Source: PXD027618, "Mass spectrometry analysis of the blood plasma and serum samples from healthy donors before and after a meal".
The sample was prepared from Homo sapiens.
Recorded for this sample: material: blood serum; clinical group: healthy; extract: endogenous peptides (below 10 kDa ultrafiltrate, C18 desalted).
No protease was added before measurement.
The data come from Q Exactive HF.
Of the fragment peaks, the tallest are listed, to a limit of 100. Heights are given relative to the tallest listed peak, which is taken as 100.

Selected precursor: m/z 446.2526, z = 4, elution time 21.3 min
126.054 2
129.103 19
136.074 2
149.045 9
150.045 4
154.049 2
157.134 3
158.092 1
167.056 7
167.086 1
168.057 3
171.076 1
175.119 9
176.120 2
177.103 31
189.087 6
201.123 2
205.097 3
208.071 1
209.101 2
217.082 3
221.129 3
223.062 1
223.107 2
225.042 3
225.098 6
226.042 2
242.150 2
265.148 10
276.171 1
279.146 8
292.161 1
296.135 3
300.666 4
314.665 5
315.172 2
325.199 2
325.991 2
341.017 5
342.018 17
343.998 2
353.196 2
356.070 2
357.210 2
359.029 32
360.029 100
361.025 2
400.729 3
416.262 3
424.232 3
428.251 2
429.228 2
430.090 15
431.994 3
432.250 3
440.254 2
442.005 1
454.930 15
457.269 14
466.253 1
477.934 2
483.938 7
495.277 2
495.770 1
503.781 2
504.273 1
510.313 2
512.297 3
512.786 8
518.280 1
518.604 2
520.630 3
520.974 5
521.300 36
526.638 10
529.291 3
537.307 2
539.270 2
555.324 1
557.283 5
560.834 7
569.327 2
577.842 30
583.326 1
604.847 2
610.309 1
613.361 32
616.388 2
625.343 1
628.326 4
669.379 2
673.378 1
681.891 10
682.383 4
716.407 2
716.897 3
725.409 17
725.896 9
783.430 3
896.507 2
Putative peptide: GFKSHALQLNNRQIR, confident
Calculated monoisotopic mass: 1780.9809 Da
Explained intensity: 46%
Backbone bonds with an ion: 10 of 14
Neutral mass: 1780.981 Da
Peak annotations:
158.092: y1-NH3+
175.119: y1+
177.103: a2+
205.097: b2+
225.098: int(SH)
242.150: int(LQ)
276.171: int(FK)
279.146: b5++
296.135: int(SHA)
314.665: b6++
353.196: int(KSH)
400.729: y6++
416.262: y3+
424.232: int(KSHA)
454.930: y11+++
457.269: y7++
483.938: y12+++
512.297: int(NRQI)
512.786: y8-NH3++
521.300: y8++
526.638: y13+++
529.291: a5+
539.270: b5-H2O+
557.283: b5+
569.327: y9-NH3++
577.842: y9++
604.847: y10-NH3++
610.309: b6-H2O+
613.361: y10++
628.326: b6+
669.379: y5-NH3+
673.378: y11-NH3++
681.891: y11++
716.407: y12-H2O++
716.897: y12-NH3++
725.409: y12++
783.430: y6-NH3+
896.507: y7-NH3+